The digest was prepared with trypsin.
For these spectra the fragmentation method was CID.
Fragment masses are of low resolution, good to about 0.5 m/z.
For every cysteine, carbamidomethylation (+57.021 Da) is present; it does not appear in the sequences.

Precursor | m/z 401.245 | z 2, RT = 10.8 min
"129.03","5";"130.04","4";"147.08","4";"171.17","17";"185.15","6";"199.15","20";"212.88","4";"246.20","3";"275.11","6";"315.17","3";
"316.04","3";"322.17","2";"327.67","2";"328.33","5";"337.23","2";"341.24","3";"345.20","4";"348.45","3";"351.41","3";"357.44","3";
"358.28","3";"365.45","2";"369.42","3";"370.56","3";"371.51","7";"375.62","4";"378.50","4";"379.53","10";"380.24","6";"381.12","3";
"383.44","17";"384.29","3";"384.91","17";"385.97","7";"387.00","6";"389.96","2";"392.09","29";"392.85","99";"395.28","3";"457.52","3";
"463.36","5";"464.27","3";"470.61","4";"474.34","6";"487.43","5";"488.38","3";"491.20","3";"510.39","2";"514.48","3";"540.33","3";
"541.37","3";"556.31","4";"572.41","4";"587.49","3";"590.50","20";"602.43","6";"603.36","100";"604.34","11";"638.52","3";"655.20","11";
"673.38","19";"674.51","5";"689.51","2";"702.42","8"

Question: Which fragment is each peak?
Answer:
y1 +K 147.08
y2 +V 246.20
y5 +DAK(carb) 603.36
y6 +V 702.42
b2 +VV 199.15
b5 +DAK(carb) 556.31
a2 171.17
prec-H2O 2+ 392.09
y5 13C 604.34

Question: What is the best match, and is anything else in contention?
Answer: VVDAK(carb)VK
How sure: 0.85
Alternative assignments: something else - 0.15

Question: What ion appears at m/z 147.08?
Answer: The ion observed at m/z 147.08 is y1. It represents the last residue (K), charge 1+.

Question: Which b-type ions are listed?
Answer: b2 and b5.

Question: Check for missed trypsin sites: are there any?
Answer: It has none.

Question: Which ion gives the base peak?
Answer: The ion y5 accounts for m/z 603.36: the last 5 residues (DAKVK), charge 1+.